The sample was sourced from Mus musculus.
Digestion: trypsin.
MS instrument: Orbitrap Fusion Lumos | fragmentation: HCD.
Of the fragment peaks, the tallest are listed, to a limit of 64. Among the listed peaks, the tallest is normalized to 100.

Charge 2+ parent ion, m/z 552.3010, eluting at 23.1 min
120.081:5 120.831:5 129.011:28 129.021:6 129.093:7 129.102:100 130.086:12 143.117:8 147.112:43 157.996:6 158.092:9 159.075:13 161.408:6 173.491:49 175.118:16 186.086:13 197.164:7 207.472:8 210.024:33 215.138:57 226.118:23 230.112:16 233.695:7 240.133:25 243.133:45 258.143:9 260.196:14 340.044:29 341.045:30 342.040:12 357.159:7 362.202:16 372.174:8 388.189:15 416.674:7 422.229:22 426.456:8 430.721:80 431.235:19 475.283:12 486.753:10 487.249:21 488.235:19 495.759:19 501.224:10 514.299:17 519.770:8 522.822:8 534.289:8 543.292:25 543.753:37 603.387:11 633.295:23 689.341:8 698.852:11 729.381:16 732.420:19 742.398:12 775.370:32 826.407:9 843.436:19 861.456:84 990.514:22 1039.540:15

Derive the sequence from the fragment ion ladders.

Precursor at m/z 552.3010 and 2+, hence neutral mass 1102.587 Da.

The y ladder begins at 19.018 (water plus a proton) and is read from the C-terminus:
y1 147.112: +128.094 = K
y3 362.202: +215.090 = a gap (could be N + T, or Q + S, in either order)
y4 475.283: +113.081 = L/I
y5 603.387: +128.104 = K
y6 732.420: +129.033 = E
y7 861.456: +129.036 = E
y8 990.514: +129.058 = E
Step from the final y ion to the whole peptide (MH+): 113.08 = L/I

b series, N-terminal end first, starting from the mass of a proton (1.007):
b2 243.133: +242.126 = a gap (could be E + L/I, or K + N, in either order)
b3 372.174: +129.041 = E
b4 501.224: +129.050 = E
b6 742.398: +241.174 = a gap (could be K + L/I, in either order)
MH+ less water exceeds the last b ion by 343.19, corresponding to an unassigned stretch

From these steps alone: LEEEKL[215.090]K. Any L could be I.

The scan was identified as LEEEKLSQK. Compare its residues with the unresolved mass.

215.090: SQ, 215.091 by calculation
The whole peptide comes to 1102.587 Da, against 1102.587 measured.

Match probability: 0.99
Ions assigned: 129.102: y1-H2O; 861.456: y7; 215.138: a2; 243.133: b2; 147.112: y1; 543.292: p-H2O++; 990.514: y8; 422.229: y7-H2O++; 487.249: y8-NH3++; 431.235: y7++; 495.759: y8++; 732.420: y6; 362.202: y3; 130.086: y1-NH3; 475.283: y4; 742.398: b6; 603.387: y5; 486.753: y8-H2O++; 501.224: b4; 258.143: y2-NH3; 372.174: b3